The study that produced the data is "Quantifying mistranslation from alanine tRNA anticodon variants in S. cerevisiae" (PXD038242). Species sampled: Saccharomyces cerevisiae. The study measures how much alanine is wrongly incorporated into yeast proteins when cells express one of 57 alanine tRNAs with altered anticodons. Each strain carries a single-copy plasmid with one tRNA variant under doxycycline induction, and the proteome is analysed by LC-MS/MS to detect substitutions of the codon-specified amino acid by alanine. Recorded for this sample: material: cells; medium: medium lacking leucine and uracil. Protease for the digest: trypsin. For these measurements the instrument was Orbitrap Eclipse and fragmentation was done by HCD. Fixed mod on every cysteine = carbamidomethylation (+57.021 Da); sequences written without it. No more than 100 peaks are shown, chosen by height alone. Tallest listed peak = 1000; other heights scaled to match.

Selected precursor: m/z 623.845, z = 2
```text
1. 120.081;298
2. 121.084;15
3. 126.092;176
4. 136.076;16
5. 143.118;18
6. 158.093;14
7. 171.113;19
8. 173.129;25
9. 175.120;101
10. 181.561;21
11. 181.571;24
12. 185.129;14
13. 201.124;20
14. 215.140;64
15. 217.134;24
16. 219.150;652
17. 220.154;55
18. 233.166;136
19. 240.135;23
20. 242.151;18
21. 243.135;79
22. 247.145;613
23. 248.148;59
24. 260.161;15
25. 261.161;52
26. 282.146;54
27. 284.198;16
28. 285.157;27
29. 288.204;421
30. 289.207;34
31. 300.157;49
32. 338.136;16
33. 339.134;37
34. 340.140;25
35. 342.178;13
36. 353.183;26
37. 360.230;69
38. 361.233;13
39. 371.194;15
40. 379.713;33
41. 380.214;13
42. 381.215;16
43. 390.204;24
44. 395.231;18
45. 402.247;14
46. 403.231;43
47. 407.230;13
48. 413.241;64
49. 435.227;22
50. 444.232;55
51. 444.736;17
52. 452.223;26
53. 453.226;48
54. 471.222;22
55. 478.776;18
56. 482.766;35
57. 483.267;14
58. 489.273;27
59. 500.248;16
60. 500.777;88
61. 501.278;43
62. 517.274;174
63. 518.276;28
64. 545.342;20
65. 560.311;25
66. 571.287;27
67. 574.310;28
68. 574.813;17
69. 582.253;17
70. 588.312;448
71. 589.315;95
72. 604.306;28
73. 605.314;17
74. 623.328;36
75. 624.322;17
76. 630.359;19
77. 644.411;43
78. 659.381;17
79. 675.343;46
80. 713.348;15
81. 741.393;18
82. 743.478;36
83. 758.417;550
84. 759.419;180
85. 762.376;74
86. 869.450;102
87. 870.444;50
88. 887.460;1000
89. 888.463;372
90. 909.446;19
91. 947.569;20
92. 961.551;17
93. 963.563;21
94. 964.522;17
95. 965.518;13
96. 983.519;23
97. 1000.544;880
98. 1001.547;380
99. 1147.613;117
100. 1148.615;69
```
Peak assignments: y1 +R = 175.120, y2 +L = 288.204, y3 +D = 403.231, y4 +N = 517.274, y5 +A = 588.312, y6 +K[+42.0106] = 758.417, y6 2+ = 379.713, y7 +E = 887.460, y7 2+ = 444.232, y8 +I = 1000.544, y8 2+ = 500.777, y9 +F = 1147.613, y9 2+ = 574.310, b2 +VF = 247.145, b3 +I = 360.230, b4 +E = 489.273, b5 +K[+42.0106] = 659.381, y1-NH3 = 158.093, y4-NH3 = 500.248, y5-NH3 = 571.287, y6-NH3 = 741.393, y7-H2O = 869.450, y7-H2O 2+ = 435.227, y8-NH3 = 983.519, a2 = 219.150, internal IE-CO = 215.140, internal FI-CO = 233.166, internal K[+42.0106]A = 242.151, internal IE = 243.135, internal FI = 261.161, internal EK[+42.0106]-H2O = 282.146, internal EK[+42.0106] = 300.157, internal EK[+42.0106]A-H2O = 353.183, internal EK[+42.0106]A = 371.194, internal FIE = 390.204, internal IEK[+42.0106]-H2O = 395.231, internal IEK[+42.0106] = 413.241, internal K[+42.0106]AND = 471.222, internal FIEK[+42.0106] = 560.311, immonium F = 120.081, immonium K(ac)-NH3 = 126.092, immonium K(ac) = 143.118, immonium F iso1 = 121.084, a2 iso1 = 220.154, b2 iso1 = 248.148, y2 iso1 = 289.207, b3 iso1 = 361.233, y6 2+ iso1 = 380.214, y7 2+ iso1 = 444.736, y8 2+ iso1 = 501.278, y4 iso1 = 518.276, y9 2+ iso1 = 574.813, y5 iso1 = 589.315, y6 iso1 = 759.419, y7 iso1 = 888.463, y8 iso1 = 1001.547, y9 iso1 = 1148.615
Rank 1: VFIEK[+42.0106]ANDLR [firm, 99%]
Elemental formula: C56H91N15O17
Calculated monoisotopic mass: 1245.6717 Da
Bond coverage: 9 of 9
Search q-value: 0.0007
Protein: Tricalbin-1 (TCB1, Q12466)
Taxon: Saccharomyces cerevisiae
Precursor neutral mass: 1245.675 Da
Order taken from the database: none